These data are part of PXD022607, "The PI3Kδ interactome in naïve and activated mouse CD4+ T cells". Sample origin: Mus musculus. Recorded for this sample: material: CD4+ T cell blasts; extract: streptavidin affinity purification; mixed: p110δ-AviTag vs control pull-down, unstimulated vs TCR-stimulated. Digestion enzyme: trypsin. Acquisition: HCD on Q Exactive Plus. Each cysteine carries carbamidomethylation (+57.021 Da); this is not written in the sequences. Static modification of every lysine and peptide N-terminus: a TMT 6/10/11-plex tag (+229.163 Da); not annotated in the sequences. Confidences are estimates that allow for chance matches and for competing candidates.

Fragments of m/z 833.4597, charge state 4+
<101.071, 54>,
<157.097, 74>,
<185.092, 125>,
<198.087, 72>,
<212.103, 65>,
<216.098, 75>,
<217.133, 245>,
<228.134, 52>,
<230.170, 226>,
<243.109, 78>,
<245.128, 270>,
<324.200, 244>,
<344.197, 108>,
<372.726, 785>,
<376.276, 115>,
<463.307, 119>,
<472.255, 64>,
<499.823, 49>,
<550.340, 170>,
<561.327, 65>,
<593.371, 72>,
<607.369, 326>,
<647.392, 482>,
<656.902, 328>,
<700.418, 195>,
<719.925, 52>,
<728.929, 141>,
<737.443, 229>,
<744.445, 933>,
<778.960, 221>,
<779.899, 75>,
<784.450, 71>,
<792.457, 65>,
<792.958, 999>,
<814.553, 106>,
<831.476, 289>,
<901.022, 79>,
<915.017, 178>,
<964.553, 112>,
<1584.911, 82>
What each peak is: imm. Q at 101.071; int(PS-CO) at 157.097; int(PS) at 185.092; int(SQ-H2O) at 198.087; int(NP) at 212.103; int(SQ) at 216.098; int(PF-CO) at 217.133; int(QV) at 228.134; tag ion at 230.170; int(NQ) at 243.109; int(PF) at 245.128; y4²⁺ at 324.200; int(PFV) at 344.197; y5²⁺ at 372.726; y1 at 376.276; y2 at 463.307; int(QPFV) at 472.255; b5²⁺ at 499.823; y3 at 550.340; b7²⁺ at 607.369; y4 at 647.392; b8²⁺ at 656.902; b9²⁺ at 700.418; b10-H2O²⁺ at 719.925; b10²⁺ at 728.929; y5 at 744.445; b11-NH3²⁺ at 784.450; b11²⁺ at 792.958; b3 at 814.553; y6 at 831.476; b13²⁺ at 915.017; b14²⁺ at 964.553; b11 at 1584.911
Rank 1: LKNPSSQVSGQPFVQTTNQSPPSSK
Match confidence: 0.99
PTMs: only the fixed ones | Formula: C137[13C]12H243N36[15N]3O46 | Share of listed intensity explained: 90% | Bonds covered: 15 of 24 | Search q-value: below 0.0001 | Protein: Poly(A) RNA polymerase, mitochondrial (Mtpap, Q9D0D3) | Species: Mus musculus | Measured neutral mass: 3329.810 Da | Order taken from the database: L1-N3, P4-S5, S6-Q7, P12-F13, Q15-Q19